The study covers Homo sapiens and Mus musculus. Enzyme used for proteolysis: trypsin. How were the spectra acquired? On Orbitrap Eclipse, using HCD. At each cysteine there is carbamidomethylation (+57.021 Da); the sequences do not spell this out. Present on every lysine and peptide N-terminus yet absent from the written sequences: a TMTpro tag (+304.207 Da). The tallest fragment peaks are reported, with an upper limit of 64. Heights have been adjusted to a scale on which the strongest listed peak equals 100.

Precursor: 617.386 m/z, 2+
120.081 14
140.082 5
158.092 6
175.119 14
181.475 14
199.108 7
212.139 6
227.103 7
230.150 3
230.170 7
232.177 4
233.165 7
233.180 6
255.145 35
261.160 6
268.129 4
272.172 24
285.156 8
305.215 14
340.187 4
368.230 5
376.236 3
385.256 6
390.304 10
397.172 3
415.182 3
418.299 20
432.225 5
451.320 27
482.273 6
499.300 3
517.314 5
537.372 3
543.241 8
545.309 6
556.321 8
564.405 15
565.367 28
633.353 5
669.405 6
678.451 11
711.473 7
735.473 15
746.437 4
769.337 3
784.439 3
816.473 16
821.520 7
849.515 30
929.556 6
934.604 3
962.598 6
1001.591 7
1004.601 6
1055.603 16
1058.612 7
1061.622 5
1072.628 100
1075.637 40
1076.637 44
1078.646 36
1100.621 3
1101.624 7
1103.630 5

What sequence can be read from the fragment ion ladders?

For precursor m/z 617.386 and charge 2+: neutral mass 1232.757 Da.

Reading the y ions from the C-terminus, with water plus a proton (19.018) as the start:
y1 175.119: +156.101 = R
y2 272.172: +97.053 = P
y3 385.256: +113.084 = L/I
y4 499.300: +114.044 = N
y5 556.321: +57.021 = G
y6 669.405: +113.084 = L/I
y7 816.473: +147.068 = F
Mass difference, last y ion to MH+: 417.29 = L/I with the terminal +304.21

From a start of one proton (1.007), the b ions read from the N-terminal end:
b1 418.299: +417.292 = L/I with the terminal +304.21
b2 565.367: +147.068 = F
b3 678.451: +113.084 = L/I
b4 735.473: +57.022 = G
b5 849.515: +114.042 = N
b6 962.598: +113.083 = L/I
Difference between MH+ less water and the last b ion: 253.16 = a gap that may be P + R (this step gives no order)

Matched peptide: LFIGNLPR. Calculated mass: 1232.757 Da. Note that the steps do not separate L from I.

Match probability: 99%
What each peak is:
120.081 immonium F
158.092 y1-NH3
175.119 y1
255.145 y2-NH3
272.172 y2
285.156 internal IGN
305.215 whole tag
368.230 y3-NH3
385.256 y3
390.304 a1
418.299 b1
432.225 internal FIGN
482.273 y4-NH3
499.300 y4
537.372 a2
556.321 y5
565.367 b2
669.405 y6
678.451 b3
735.473 b4
816.473 y7
821.520 a5
849.515 b5
934.604 a6
962.598 b6